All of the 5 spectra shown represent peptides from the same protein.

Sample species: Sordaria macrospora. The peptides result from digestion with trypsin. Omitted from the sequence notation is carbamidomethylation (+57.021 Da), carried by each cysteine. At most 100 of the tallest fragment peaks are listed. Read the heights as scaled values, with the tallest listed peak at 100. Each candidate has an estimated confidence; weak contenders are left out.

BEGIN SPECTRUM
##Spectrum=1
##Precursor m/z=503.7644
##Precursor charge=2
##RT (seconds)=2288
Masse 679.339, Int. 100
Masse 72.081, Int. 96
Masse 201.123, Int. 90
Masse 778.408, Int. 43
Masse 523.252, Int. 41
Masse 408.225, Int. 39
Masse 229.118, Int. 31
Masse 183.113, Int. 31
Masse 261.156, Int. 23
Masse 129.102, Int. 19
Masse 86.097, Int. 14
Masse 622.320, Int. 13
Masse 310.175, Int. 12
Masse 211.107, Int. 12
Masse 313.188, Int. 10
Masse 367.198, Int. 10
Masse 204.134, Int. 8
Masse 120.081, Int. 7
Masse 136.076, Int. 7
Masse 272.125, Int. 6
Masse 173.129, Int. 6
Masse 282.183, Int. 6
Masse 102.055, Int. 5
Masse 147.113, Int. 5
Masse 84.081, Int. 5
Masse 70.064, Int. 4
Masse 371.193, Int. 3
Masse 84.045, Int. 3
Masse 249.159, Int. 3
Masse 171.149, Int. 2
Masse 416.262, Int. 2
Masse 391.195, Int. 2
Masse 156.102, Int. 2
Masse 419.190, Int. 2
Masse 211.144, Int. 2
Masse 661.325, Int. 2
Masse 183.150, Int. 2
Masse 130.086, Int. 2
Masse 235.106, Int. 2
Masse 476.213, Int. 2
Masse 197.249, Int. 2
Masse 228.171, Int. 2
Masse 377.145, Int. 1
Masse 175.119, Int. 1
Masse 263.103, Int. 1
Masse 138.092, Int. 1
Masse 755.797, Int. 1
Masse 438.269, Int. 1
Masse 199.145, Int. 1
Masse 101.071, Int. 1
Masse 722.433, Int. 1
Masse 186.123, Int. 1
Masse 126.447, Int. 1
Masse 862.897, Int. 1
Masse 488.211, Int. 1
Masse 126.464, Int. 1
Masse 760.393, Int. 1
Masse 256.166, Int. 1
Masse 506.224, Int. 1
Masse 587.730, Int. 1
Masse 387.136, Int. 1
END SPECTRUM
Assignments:
mz,ion
147.11,y1 +K
204.13,y2 +G
261.16,y3 +G
408.23,y4 +F
523.25,y5 +D
622.32,y6 +V
679.34,y7 +G
778.41,y8 +V
229.12,b2 +EV
129.10,y1-H2O
130.09,y1-NH3
186.12,y2-H2O
391.20,y4-NH3
506.22,y5-NH3
661.33,y7-H2O
760.39,y8-H2O
211.11,b2-H2O
310.18,b3-H2O
367.20,b4-H2O
102.06,a1
201.12,a2
171.15,VV-CO internal
199.15,VV internal
235.11,DF-CO internal
256.17,VVG internal
263.10,DF internal
272.13,GVD internal
371.19,VGVD internal
377.15,DFGG internal
419.19,GVDF internal
72.08,immonium V
84.05,immonium E-H2O
84.08,immonium K-NH3
120.08,immonium F
Ranking:
1. EVVGVDFGGK	0.99

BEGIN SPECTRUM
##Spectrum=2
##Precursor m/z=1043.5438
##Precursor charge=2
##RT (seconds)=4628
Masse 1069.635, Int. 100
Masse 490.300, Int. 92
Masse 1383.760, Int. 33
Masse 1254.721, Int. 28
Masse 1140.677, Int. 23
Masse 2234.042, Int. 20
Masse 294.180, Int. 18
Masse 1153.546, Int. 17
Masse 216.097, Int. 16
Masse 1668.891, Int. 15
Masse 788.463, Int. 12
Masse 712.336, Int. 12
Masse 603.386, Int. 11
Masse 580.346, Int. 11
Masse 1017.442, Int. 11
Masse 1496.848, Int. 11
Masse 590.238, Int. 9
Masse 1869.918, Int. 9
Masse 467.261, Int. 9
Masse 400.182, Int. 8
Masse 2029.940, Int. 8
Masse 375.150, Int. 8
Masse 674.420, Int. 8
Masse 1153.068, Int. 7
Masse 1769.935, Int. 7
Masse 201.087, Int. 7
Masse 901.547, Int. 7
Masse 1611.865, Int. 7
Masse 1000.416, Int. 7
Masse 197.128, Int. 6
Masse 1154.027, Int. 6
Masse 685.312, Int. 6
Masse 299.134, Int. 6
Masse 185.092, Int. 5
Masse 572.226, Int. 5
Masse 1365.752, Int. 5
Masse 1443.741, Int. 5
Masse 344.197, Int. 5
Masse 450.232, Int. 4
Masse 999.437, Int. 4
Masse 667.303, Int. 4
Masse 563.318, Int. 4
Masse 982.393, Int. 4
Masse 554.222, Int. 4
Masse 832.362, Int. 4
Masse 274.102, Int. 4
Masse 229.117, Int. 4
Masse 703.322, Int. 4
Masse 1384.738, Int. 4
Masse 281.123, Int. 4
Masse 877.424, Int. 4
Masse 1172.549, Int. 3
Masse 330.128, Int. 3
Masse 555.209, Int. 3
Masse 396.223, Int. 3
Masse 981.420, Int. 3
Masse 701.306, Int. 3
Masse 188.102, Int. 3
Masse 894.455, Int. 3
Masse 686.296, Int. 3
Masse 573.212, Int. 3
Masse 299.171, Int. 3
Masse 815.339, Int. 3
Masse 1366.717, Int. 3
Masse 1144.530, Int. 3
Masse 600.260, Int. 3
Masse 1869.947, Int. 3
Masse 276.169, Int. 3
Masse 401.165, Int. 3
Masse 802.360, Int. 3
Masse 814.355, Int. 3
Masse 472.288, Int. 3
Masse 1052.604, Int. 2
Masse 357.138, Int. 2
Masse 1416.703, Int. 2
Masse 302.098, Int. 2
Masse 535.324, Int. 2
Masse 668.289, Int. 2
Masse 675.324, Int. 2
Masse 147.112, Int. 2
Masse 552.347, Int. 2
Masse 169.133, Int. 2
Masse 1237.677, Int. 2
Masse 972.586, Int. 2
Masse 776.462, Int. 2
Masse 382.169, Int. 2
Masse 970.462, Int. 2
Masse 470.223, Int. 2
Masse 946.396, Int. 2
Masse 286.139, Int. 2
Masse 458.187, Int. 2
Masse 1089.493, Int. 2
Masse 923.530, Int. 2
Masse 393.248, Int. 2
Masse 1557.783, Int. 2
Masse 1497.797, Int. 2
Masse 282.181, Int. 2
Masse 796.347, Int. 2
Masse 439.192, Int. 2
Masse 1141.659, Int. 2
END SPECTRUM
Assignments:
mz,ion
147.11,y1 +K
294.18,y2 +F
393.25,y3 +V
490.30,y4 +P
603.39,y5 +L
674.42,y6 +A
788.46,y7 +N
901.55,y8 +L
972.59,y9 +A
1069.64,y10 +P
535.32,y10++
1140.68,y11 +A
1254.72,y12 +N
1383.76,y13 +E
1496.85,y14 +I
1611.87,y15 +D
1668.89,y16 +G
1769.94,y17 +T
216.10,b2 +NT
590.24,b6
703.32,b7 +I
832.36,b8 +E
946.40,b9 +N
1017.44,b10 +A
276.17,y2-H2O
472.29,y4-H2O
1052.60,y10-NH3
1237.68,y12-NH3
1365.75,y13-H2O
1366.72,y13-NH3
299.13,b3-H2O
400.18,b4-H2O
401.17,b4-NH3
458.19,b5-NH3
572.23,b6-H2O
573.21,b6-NH3
685.31,b7-H2O
686.30,b7-NH3
814.36,b8-H2O
815.34,b8-NH3
999.44,b10-H2O
1000.42,b10-NH3
188.10,a2
675.32,a7
169.13,PV-CO internal
197.13,PV internal
229.12,DI internal
274.10,TGD internal
282.18,PAL internal
286.14,GDI internal
299.17,ALN internal
344.20,PVF internal
375.15,TTGD internal
396.22,PALN internal
467.26,PALNA internal
580.35,PALNAL internal
Ranking:
1. NTTTGDIENAPALNALPVFK	0.99

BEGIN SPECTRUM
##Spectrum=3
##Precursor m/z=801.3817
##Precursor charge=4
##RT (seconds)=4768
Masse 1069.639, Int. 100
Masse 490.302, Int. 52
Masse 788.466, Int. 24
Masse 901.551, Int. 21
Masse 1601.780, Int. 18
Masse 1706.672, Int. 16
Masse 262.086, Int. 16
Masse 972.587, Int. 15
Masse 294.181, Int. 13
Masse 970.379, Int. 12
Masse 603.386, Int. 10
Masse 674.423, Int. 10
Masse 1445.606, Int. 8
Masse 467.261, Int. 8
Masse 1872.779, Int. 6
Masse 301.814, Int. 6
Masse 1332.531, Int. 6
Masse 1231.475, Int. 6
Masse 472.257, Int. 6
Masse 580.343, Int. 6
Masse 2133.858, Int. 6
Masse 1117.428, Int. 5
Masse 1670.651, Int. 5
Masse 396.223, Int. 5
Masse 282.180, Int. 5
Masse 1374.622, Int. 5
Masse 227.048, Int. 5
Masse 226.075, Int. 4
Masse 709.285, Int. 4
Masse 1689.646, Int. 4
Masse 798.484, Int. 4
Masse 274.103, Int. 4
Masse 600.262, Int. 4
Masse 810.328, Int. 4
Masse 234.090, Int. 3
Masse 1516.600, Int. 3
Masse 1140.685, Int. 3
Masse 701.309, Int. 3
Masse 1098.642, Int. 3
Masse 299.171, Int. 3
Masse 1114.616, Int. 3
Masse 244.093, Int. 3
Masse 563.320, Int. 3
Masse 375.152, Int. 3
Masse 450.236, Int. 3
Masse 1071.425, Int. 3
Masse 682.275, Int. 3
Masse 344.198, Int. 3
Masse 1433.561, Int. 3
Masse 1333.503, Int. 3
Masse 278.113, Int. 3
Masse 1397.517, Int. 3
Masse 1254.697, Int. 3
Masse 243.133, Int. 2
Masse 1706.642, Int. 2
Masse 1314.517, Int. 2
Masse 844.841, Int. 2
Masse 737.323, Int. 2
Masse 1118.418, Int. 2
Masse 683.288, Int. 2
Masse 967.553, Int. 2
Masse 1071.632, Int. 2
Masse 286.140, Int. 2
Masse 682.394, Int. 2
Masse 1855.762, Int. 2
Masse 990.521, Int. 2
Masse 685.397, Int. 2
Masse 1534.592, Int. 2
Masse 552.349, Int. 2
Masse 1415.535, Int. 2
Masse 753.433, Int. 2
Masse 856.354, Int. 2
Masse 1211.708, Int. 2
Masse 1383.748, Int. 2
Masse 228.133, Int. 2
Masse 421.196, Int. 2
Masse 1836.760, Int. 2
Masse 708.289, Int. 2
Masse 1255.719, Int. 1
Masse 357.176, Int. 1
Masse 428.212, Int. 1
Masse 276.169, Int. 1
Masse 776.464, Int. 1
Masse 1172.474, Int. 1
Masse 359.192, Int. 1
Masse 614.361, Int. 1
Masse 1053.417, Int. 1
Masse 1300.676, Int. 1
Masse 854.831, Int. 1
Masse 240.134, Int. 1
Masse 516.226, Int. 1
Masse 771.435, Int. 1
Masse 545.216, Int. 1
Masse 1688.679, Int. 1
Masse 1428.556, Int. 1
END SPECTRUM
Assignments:
mz,ion
294.18,y2 +FK
490.30,y4 +PV
603.39,y5 +L
674.42,y6 +A
788.47,y7 +N
901.55,y8 +L
972.59,y9 +A
1069.64,y10 +P
1140.69,y11 +A
1383.75,y13 +EN
262.09,b2 +TC
545.22,b4 +PW
682.28,b5 +H
810.33,b7 +GA
970.38,b8 +C
1117.43,b9 +F
1231.48,b10 +N
1332.53,b11 +T
1433.56,b12 +T
1706.67,b15 +TGD
2133.86,b19
276.17,y2-H2O
771.44,y7-NH3
1314.52,b11-H2O
708.29,b12-H2O++
1516.60,b13-H2O
1688.68,b15-H2O
1689.65,b15-NH3
844.84,b15-H2O++
234.09,a2
228.13,LN internal
240.13,APA internal
243.13,IE internal
244.09,EN internal
274.10,TGD internal
282.18,PAL internal
286.14,GDI internal
299.17,ALN internal
344.20,PVF internal
357.18,IEN internal
375.15,TTGD internal
396.22,PALN internal
421.20,PWH internal
428.21,IENA internal
467.26,PALNA internal
580.34,PALNAL internal
709.29,PWHGAC internal
Ranking:
1. TCPWHGACFNTTTGDIENAPALNALPVFK	0.99

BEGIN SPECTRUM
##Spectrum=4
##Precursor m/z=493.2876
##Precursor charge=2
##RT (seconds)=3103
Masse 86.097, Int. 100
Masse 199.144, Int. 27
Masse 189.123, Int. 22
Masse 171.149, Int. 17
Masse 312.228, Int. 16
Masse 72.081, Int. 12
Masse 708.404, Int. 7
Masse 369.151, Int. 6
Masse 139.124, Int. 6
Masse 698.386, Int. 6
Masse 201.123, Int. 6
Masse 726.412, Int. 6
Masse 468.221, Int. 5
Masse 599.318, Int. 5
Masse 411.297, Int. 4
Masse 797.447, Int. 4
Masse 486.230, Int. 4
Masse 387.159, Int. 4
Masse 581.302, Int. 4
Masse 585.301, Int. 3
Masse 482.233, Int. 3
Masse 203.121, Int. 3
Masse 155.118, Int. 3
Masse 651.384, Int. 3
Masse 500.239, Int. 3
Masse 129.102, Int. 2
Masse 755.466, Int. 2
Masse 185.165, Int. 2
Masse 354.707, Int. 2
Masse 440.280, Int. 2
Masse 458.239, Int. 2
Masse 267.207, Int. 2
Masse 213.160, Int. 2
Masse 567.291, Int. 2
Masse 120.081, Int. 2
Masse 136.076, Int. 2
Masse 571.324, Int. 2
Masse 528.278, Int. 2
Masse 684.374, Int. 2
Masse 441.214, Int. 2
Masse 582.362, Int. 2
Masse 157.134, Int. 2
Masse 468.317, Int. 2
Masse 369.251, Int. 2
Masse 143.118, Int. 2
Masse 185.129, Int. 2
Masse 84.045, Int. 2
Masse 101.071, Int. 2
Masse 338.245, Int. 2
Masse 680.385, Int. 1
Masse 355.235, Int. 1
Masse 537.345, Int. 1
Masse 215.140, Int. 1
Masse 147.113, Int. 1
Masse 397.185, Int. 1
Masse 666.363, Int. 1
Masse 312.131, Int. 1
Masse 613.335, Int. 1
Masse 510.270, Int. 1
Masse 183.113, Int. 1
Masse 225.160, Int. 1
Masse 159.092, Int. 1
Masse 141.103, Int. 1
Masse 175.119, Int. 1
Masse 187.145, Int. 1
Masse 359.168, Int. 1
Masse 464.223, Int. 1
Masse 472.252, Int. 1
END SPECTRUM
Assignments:
mz,ion
189.12,y2 +LG
199.14,b2 +VV
312.23,b3 +I
411.30,b4 +V
468.32,b5 +G
582.36,b7 +GG
726.41,b9 +SG
797.45,b10 +A
651.38,b8-H2O
708.40,b9-H2O
171.15,a2
157.13,AL-CO internal
185.13,AL internal
185.17,VI-CO internal
213.16,VI internal
369.25,VIVG internal
72.08,immonium V
86.10,immonium L/I
Ranking:
1. VVIVGGGSGALG	0.99

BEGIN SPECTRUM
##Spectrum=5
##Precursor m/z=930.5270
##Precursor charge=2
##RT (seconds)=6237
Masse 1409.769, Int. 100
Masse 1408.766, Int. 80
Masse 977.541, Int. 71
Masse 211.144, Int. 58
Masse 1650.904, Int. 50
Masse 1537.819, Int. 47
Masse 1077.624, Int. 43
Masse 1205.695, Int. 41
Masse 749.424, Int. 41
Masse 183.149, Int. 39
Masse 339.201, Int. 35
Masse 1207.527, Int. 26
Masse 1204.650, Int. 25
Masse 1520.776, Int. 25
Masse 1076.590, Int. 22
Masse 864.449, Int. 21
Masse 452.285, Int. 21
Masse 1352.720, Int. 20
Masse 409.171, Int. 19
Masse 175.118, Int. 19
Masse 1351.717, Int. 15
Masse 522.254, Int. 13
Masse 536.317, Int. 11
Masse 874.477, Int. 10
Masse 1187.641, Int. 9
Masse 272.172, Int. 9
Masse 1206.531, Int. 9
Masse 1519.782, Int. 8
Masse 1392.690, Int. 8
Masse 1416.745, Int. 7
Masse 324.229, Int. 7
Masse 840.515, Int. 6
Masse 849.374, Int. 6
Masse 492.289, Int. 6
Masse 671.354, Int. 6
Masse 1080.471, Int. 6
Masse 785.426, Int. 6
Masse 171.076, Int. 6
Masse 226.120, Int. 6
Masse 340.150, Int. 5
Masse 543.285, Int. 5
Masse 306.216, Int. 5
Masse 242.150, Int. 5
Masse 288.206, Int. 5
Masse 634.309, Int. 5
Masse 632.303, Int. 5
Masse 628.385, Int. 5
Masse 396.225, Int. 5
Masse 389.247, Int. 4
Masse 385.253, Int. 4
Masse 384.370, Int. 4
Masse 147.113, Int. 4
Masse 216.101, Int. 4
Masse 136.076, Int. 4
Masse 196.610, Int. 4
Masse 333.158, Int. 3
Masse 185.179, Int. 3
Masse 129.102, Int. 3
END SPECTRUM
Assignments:
mz,ion
175.12,y1 +R
288.21,y2 +L
389.25,y3 +T
536.32,y4 +F
749.42,y6 +NV
864.45,y7 +D
977.54,y8 +L
1076.59,y9 +V
1204.65,y10 +Q
1351.72,y11 +F
1408.77,y12 +G
211.14,b2 +LP
324.23,b3 +L
452.29,b4 +Q
1187.64,y10-NH3
1519.78,y13-NH3
306.22,b3-H2O
492.29,b5-NH3
183.15,a2
242.15,LQ internal
339.20,PLQ internal
396.23,PLQG internal
1352.72,y11 isotope
1409.77,y12 isotope
Ranking:
1. LPLQGFQVLDNVFTLR	0.99

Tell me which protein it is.
Rieske domain-containing protein (SMACR_09295, A0A8S9A1D5).

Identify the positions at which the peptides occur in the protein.
TCPWHGACFNTTTGDIENAPALNALPVFK (121-149), NTTTGDIENAPALNALPVFK (130-149), VVIVGGGSGALG (188-199), EVVGVDFGGK (259-268), LPLQGFQVLDNVFTLR (294-309).

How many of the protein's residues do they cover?
Residues covered: 67; residues in the protein: 598; coverage: 11%.